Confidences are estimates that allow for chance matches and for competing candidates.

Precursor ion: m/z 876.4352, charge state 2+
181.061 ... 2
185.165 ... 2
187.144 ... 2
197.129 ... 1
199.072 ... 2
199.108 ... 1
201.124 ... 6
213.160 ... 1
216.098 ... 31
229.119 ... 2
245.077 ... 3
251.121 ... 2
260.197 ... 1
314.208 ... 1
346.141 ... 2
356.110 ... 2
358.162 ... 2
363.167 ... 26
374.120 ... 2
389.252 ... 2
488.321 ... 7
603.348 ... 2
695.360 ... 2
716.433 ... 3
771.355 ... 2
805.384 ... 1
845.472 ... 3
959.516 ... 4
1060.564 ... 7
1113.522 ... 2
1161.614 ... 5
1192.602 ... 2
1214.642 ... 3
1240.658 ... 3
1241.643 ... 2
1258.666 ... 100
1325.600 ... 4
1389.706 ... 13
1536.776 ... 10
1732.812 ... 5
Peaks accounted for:
| m/z | ion |
|---|---|
| 1258.666 | y11 |
| 216.098 | b2 |
| 363.167 | b3 |
| 1389.706 | y12 |
| 1536.776 | y13 |
| 488.321 | y4 |
| 1060.564 | y9 |
| 201.124 | internal VT |
| 1161.614 | y10 |
| 959.516 | y8 |
| 1240.658 | y11-H2O |
| 716.433 | y6 |
| 845.472 | y7 |
| 603.348 | y5 |
| 389.252 | y3 |
| 695.360 | y12 2+ |
| 1241.643 | y11-NH3 |
| 199.072 | b2-NH3 |
| 358.162 | internal ELD |
| 229.119 | internal LD |
| 346.141 | b3-NH3 |
| 314.208 | internal VTI |
| 199.108 | internal PT |
Peptide: SQFMPTTNELDVTIR (prob. 99%)
Theoretical neutral mass: 1750.8560 Da
Error: -0.1 ppm
Bonds covered: 11 of 14
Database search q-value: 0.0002
Measured neutral mass: 1750.856 Da

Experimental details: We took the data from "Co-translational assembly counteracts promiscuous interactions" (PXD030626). Organism of origin: Saccharomyces cerevisiae. Sample conditions: material: affinity pull-down eluate. Cleavage enzyme: trypsin. Acquisition was done on Orbitrap Fusion Lumos. Fragments with a clear isotope pattern were recalculated as singly charged ions.